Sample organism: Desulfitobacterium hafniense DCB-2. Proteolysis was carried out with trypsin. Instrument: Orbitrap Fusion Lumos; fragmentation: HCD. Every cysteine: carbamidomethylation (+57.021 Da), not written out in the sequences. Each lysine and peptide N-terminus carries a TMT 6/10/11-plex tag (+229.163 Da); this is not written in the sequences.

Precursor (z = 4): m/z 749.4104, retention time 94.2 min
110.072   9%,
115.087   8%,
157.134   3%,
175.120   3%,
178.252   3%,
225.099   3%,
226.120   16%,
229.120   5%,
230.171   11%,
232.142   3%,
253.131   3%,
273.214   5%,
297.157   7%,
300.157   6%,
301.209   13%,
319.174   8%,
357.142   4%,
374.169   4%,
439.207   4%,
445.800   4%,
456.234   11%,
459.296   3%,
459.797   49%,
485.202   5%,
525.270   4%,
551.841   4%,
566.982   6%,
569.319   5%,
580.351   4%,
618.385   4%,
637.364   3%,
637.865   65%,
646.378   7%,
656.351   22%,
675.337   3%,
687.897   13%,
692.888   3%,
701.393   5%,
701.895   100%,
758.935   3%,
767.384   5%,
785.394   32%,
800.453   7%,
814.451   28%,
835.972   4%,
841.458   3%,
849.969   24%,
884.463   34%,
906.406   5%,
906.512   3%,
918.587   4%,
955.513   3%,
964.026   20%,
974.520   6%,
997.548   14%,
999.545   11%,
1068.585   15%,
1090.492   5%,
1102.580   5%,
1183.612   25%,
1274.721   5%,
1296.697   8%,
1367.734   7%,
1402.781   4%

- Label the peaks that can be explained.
  imm H (110.072), y1 (175.120), HS internal (225.099), QP internal (226.120), ID internal (229.120), intact tag (230.171), y2 (232.142), a1 (273.214), PQA internal (297.157), AID internal (300.157), b1 (301.209), y3 (319.174), PSGD internal (357.142), y4-NH3 (439.207), y4 (456.234), b4++ (459.797), PSGDQ internal (485.202), PQAID internal (525.270), b6++ (551.841), y5 (569.319), b7++ (580.351), PYK internal (618.385), b8++ (637.865), y6 (656.351), b9-H2O++ (692.888), b9++ (701.895), y7-H2O (767.384), y7 (785.394), b11++ (814.451), b12-NH3++ (841.458), b12++ (849.969), y8 (884.463), b13++ (906.512), b4 (918.587), b14-NH3++ (955.513), b14++ (964.026), y9 (997.548), b15++ (999.545), y10 (1068.585), y11 (1183.612), b8 (1274.721), y12 (1296.697), y13 (1367.734), b9 (1402.781)

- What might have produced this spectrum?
  APYKPSGDQPQAIDALVESIHSGR (almost certain)